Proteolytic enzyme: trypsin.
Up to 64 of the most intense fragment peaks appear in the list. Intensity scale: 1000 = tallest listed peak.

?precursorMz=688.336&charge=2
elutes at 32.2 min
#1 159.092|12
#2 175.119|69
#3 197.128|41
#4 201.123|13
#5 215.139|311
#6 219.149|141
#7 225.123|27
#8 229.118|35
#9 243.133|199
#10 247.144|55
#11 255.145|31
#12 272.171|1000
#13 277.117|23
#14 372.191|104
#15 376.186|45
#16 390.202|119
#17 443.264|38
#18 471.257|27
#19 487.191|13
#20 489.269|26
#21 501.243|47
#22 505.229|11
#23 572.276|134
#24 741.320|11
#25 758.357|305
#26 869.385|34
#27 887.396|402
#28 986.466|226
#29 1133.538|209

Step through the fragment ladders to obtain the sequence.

The precursor has m/z 688.336 and charge 2+, which gives a neutral mass of 1374.657 Da.

With water plus a proton (19.018) as the starting point, the y ladder from the C-terminus reads:
y1 175.119: +156.101 = R
y2 272.171: +97.052 = P
y4 501.243: +229.072 = maybe D + N; order not shown
y5 572.276: +71.033 = A
y6 758.357: +186.081 = W
y7 887.396: +129.039 = E
y8 986.466: +99.070 = V
y9 1133.538: +147.072 = F
From the final y ion to the full peptide (MH+): 242.13 = maybe E + L/I, or K + N; order not shown

We read the b series from the N-terminus, starting from a proton (1.007):
b2 243.133: +242.126 = maybe E + L/I, or K + N; order not shown
b3 390.202: +147.069 = F
b4 489.269: +99.067 = V

So far the sequence reads [242.126]FVEWA[229.072]PR, with masses in place of the unread parts.

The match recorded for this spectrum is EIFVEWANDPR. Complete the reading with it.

- EI: calculated 242.127, observed 242.126
- ND: calculated 229.070, observed 229.072
Peptide mass: 1374.657 Da (calculated).

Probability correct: 0.99
Peaks accounted for: 159.092 -> imm W; 175.119 -> y1; 201.123 -> int VE-CO; 215.139 -> a2; 219.149 -> int FV-CO; 225.123 -> b2-H2O; 229.118 -> int VE; 243.133 -> b2; 247.144 -> int FV; 255.145 -> y2-NH3; 272.171 -> y2; 372.191 -> b3-H2O; 376.186 -> int FVE; 390.202 -> b3; 471.257 -> b4-H2O; 487.191 -> int WAND; 489.269 -> b4; 501.243 -> y4; 572.276 -> y5; 758.357 -> y6; 869.385 -> y7-H2O; 887.396 -> y7; 986.466 -> y8; 1133.538 -> y9